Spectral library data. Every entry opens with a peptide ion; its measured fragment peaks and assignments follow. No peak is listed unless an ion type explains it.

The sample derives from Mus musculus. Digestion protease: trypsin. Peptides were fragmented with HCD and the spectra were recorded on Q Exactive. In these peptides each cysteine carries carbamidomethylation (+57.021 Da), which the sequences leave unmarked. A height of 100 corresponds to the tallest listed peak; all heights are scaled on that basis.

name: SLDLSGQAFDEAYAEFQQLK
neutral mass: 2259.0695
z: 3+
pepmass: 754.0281
      m/z Rel. Int. Annotation
=============================
  173.092        10 int(EA-CO)
  173.128        94        a2
  201.086        14   int(EA)
  201.123        57        b2
  207.112        23 int(AY-CO)
  229.118        10   int(LD)
  235.107        18   int(AY)
  245.076        23   int(DE)
  257.123        18   int(QQ)
  260.196        12        y2
  263.102        14   int(FD)
  273.119        14  int(SGQ)
  276.134        22   int(FQ)
  316.114        13  int(DEA)
  316.149        88        b3
  370.244        15    y3-H2O
  371.228        21    y3-NH3
  388.255        20        y3
  404.192        15  int(FQQ)
  429.234        14        b4
  498.303        12    y4-H2O
  499.287        16    y4-NH3
  516.314        20        y4
  663.382        58        y5
  701.342        11        b7
  772.382        18        b8
  792.424        54        y6
  863.460       100        y7
 1026.524        54        y8
 1097.561        18        y9
 1341.632        13       y11
 1488.695        12       y12
Probability correct: 0.99